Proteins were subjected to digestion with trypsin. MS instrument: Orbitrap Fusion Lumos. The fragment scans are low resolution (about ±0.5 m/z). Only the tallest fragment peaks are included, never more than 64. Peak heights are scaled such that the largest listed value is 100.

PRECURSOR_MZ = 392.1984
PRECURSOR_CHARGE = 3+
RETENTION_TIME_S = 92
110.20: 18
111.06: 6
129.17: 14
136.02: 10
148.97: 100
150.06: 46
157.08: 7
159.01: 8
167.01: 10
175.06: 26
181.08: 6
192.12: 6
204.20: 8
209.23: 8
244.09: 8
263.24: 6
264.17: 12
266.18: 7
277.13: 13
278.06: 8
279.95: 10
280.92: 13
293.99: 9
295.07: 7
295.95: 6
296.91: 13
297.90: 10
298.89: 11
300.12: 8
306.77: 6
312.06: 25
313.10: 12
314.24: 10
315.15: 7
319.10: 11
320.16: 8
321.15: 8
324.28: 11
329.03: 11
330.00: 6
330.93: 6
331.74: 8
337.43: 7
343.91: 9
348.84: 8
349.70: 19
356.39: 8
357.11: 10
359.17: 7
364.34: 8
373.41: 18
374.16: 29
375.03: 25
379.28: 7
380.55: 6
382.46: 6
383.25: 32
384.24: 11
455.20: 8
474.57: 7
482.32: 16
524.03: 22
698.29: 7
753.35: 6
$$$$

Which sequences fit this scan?
GAHRPEHASGR
Certainty: confident, 99%

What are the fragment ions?
y1 (175.06), y3 (319.10), y5(2+) (264.17), y6(2+) (329.03), y7 (753.35), y8(2+) (455.20), y9(2+) (524.03), y9(3+) (349.70), y10(3+) (373.41), b2 (129.17), b3 (266.18), y1-H2O (157.08), imm H (110.20)